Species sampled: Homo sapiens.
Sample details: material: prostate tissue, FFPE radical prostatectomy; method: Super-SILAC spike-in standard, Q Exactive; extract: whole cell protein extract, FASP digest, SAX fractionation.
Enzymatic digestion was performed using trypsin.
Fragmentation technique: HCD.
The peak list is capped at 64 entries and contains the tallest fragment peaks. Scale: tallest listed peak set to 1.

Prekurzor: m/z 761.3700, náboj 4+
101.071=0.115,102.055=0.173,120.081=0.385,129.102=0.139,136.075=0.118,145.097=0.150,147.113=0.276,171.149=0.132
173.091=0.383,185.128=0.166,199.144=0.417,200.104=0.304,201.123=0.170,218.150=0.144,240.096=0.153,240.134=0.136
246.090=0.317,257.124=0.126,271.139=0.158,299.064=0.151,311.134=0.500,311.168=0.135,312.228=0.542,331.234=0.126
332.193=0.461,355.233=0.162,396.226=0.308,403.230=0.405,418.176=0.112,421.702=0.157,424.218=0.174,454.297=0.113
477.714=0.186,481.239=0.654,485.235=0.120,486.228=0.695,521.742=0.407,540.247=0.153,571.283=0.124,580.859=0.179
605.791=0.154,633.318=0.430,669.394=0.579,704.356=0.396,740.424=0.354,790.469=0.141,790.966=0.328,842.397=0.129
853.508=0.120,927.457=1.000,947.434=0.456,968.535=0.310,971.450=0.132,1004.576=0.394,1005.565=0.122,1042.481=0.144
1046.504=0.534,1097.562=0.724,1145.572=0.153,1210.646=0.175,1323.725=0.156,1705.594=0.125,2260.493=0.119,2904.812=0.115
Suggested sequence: QQVEGTAQEAVSAAGAAAQ(deam)QVVDQATEAGQK, 0.40; else QQVEGTAQEAVSAAGAAAQQ(deam)VVDQATEAGQK, 0.35; else QQVEGTAQEAVSAAGAAAQQVVDQATEAGQK selected as M+1, 0.10
Source protein: Adipogenesis regulatory factor (ADIRF, Q15847)
Location: 11-41
Species: Homo sapiens
Neutral mass: 3041.451 Da
Fragment ions (first sequence):
101.071 a1
102.055 imm. E
129.102 y1-H2O
147.113 y1
200.104 int AAG
240.096 b2-NH3
257.124 b2
271.139 int AAGA
332.193 y3
403.230 y4
485.235 b4
633.318 y6
704.356 y7
842.397 b8
947.434 y9
971.450 b9
1042.481 b10
1046.504 y10
1145.572 y11